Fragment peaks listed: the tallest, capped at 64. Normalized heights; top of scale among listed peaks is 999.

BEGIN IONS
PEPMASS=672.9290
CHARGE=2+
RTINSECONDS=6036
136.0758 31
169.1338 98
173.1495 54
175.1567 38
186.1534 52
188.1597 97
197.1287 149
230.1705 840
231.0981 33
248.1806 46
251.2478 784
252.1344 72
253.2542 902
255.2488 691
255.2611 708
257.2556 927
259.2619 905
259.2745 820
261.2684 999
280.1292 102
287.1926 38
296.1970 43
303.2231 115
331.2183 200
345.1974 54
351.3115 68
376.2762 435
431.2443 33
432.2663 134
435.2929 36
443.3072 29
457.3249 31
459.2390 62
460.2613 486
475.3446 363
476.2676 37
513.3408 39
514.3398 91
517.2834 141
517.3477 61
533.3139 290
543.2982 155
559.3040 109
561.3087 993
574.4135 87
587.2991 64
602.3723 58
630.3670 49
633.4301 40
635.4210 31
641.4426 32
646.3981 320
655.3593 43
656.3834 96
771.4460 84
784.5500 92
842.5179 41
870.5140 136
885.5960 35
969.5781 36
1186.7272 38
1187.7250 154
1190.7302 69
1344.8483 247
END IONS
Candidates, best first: {"[TMT6plex]-TETIPVVK[TMT6plex]": "99%"}
Chemical formula: C56[13C]8H111N11[15N]2O17; Theoretical neutral mass: 1343.8430 Da; Error: +0.3 ppm; Cleavages seen: 6 of 7; Order not shown by the fragments: I4-P5
Fragment annotation:
tag ion 230.1705
int. PVV 296.1970
a1 303.2231
b1 331.2183
y1 376.2762
a2 432.2663
y6^2 443.3072
b2 460.2613
y2 475.3446
a3 533.3139
b3-18 543.2982
b3 561.3087
y3 574.4135
b4-18 656.3834
b5 771.4460
y5 784.5500
a6 842.5179
b6 870.5140
y6 885.5960
b7 969.5781
p 1344.8483

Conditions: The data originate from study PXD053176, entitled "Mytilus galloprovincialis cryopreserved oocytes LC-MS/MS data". organism=Mytilus galloprovincialis. Enzymatic digestion was performed using trypsin. Data were collected on LTQ Orbitrap Elite.